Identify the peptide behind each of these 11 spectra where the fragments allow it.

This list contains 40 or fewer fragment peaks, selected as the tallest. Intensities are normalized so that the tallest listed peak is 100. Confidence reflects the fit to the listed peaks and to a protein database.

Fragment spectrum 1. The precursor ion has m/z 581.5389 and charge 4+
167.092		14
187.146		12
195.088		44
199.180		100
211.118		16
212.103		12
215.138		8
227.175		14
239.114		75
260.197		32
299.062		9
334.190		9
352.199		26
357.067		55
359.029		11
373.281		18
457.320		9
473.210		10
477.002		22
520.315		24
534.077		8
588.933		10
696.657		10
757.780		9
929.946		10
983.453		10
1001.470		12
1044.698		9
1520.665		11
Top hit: unidentified
Observed mass: 2322.126 Da

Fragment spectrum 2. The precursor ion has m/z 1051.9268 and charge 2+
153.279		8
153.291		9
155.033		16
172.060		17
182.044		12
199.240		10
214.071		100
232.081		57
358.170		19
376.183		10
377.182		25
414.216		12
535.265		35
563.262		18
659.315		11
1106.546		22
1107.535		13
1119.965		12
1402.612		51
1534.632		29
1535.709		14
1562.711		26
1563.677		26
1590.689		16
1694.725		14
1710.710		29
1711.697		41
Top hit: none found
Observed mass: 2101.839 Da

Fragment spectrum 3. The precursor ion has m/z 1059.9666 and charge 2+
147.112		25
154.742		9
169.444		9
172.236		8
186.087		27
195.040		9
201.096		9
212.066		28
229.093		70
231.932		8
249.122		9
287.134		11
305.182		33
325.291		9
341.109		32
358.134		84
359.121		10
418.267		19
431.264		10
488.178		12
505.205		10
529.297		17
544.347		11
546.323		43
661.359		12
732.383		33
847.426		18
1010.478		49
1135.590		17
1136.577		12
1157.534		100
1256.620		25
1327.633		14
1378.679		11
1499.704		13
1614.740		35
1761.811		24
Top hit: NNEFNGDAVFYDADGAIASK selected as M+1
Chance of being right: 90%
Next best: none close
Observed mass: 2117.919 Da (M+1 peak)
Fragment matches: 147.112 y1, 201.096 a2, 212.066 b2-NH3, 229.093 b2, 305.182 y3, 341.109 b3-NH3, 358.134 b3, 359.121 int DADG, 418.267 y4, 488.178 b4-NH3, 505.205 b4, 529.297 y6-NH3, 546.323 y6, 661.359 y7, 732.383 y8, 847.426 y9, 1010.478 y10, 1157.534 y11, 1256.620 y12, 1327.633 y13, 1499.704 y15

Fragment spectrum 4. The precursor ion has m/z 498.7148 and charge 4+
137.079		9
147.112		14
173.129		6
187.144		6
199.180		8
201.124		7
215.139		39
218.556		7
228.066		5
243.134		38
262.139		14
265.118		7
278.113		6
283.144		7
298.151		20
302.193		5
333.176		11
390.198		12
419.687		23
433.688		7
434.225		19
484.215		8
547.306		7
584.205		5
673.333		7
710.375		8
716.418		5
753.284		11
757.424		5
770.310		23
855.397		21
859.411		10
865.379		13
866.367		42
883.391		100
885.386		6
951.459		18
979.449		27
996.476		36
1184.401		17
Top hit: FDEM(ox)TAEEKADM(ox)FNGPK
Chance of being right: 60%
Next best: none of these (prob. 40%)
Observed mass: 1990.830 Da
Fragment matches: 147.112 y1, 865.379 y15++

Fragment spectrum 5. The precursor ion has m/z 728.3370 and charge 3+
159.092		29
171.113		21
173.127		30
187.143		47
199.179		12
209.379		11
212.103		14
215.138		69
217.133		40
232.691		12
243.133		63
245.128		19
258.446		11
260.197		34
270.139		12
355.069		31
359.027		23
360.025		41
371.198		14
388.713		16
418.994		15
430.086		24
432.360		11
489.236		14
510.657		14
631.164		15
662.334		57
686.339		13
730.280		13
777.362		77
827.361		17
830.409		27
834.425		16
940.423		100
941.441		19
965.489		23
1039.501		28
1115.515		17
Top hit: AVPFPNNEQM(ox)VYDTGEDLK
Chance of being right: 90%
Next best: none close
Observed mass: 2181.989 Da
Fragment matches: 171.113 b2, 260.197 y2, 662.334 y6, 730.280 int PNNEQM(ox), 777.362 y7, 827.361 y14-H2O++, 940.423 y8, 1039.501 y9

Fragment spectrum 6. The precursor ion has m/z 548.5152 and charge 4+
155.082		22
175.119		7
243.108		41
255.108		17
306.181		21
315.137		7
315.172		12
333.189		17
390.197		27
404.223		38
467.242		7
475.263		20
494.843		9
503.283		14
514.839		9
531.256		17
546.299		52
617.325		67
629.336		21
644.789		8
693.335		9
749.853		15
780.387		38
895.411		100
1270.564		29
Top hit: GTDANKGDKEGNTPLM(ox)AAASAR
Chance of being right: 90%
Next best: none close
From protein: Ankyrin (Fjoh_4067, A5FCJ6)
Observed mass: 2190.032 Da
Fragment matches: 175.119 y1, 315.172 y3-H2O, 333.189 y3, 404.223 y4, 475.263 y5, 546.299 y6, 629.336 y7-CH4SO, 644.789 b13++, 693.335 y7, 749.853 b15++, 1270.564 b13-H2O

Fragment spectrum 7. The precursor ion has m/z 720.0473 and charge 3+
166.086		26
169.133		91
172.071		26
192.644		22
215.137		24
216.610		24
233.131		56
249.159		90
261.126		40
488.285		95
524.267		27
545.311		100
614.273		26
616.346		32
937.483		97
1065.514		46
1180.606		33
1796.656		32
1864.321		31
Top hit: YITTTIGFPVQGTYAPIGMK
Chance of being right: 60%
Next best: none of these (prob. 40%)
Observed mass: 2157.120 Da
Fragment matches: 215.137 int IT, 249.159 a2, 261.126 y2-NH3, 524.267 y10-H2O++, 545.311 y5, 616.346 y6, 937.483 y9

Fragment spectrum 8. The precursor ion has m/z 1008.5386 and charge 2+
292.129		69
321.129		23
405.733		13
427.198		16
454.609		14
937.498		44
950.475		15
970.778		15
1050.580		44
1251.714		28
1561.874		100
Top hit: AGYYPTLSLLGGYTALDLK
Chance of being right: 55%
Next best: AGYYPTISLLGGYTALDLK (prob. 5%); none of these (prob. 40%)
Leucine and isoleucine cannot be told apart here.
Observed mass: 2015.063 Da
Fragment matches (top candidate): 292.129 b3, 937.498 y9, 1050.580 y10, 1561.874 y15

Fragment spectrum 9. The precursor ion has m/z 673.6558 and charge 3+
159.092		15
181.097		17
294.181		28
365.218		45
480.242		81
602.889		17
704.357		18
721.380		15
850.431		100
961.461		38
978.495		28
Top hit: GNM(ox)FYTPTIQEQIDAFK
Chance of being right: 90%
Next best: none close
From protein: Zinc protease (SAMN05444388_1068, A0A1M5PRW3)
Observed mass: 2017.946 Da
Fragment matches: 294.181 y2, 365.218 y3, 480.242 y4, 704.357 y6-NH3, 721.380 y6, 850.431 y7, 961.461 y8-NH3, 978.495 y8

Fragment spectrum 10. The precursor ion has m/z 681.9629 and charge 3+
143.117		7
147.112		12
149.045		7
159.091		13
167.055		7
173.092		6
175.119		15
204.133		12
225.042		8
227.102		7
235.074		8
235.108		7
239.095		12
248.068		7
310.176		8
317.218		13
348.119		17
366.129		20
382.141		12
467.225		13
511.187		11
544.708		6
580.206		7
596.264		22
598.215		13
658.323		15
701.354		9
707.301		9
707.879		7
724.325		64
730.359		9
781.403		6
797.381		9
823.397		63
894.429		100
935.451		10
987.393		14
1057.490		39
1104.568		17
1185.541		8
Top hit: M(ox)SFESFNQYAVQEYER
Chance of being right: 99%
Next best: none close
From protein: Thiol-disulfide isomerase or thioredoxin (SAMN05444388_101701, A0A1M5H5D7)
Observed mass: 2042.867 Da
Fragment matches: 175.119 y1, 235.074 b2, 235.108 int SF, 382.141 b3, 467.225 y3, 511.187 b4, 580.206 b5-H2O, 596.264 y4, 598.215 b5, 707.301 y5-NH3, 724.325 y5, 823.397 y6, 894.429 y7, 987.393 b8, 1057.490 y8, 1185.541 y9

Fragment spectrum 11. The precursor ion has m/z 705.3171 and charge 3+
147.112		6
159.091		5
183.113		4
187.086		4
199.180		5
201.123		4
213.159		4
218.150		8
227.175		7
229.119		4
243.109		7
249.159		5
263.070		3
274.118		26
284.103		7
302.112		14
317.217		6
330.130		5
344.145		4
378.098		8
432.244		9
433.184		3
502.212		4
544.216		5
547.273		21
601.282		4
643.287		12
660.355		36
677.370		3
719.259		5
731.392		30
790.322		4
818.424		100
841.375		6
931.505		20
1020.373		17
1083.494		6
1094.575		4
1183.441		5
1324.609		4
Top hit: DWGGQVM(ox)DDYLSAIDDVAK
Chance of being right: 99%
Next best: none close
From protein: Dipeptidyl aminopeptidase/acylaminoacyl peptidase (SAMN05444388_111135, A0A1M5THK4)
Observed mass: 2112.929 Da
Fragment matches: 147.112 y1, 159.091 imm W, 201.123 y2-NH3, 218.150 y2, 229.119 int ID, 243.109 int GGQ, 263.070 int M(ox)D, 274.118 a2, 284.103 b2-H2O, 302.112 b2, 317.217 y3, 330.130 int DDV, 344.145 int IDD, 378.098 int M(ox)DD, 432.244 y4, 544.216 b5, 547.273 y5, 643.287 b6, 660.355 y6, 731.392 y7, 790.322 b7, 818.424 y8, 841.375 y15-NH3++, 931.505 y9, 1020.373 b9, 1094.575 y10, 1183.441 b10, 1324.609 y12

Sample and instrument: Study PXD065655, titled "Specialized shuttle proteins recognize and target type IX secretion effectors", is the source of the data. The sample was obtained from Flavobacterium johnsoniae. The study asks which PorP/SprF-like shuttle proteins recognize Type B C-terminal domains (CTDs) of type IX secretion substrates in Flavobacterium johnsoniae. Strains producing sfGFP fused to various CTDs, or periplasmic sfGFP as a control, were cross-linked and anti-GFP pull-downs were analysed by label-free quantitative proteomics, with three biological replicates each injected three times. Enzyme used for proteolysis: trypsin. What were the spectra measured on? Q Exactive Plus. Multiply charged fragments may be listed at their singly charged m/z, since the data were charge-deconvoluted.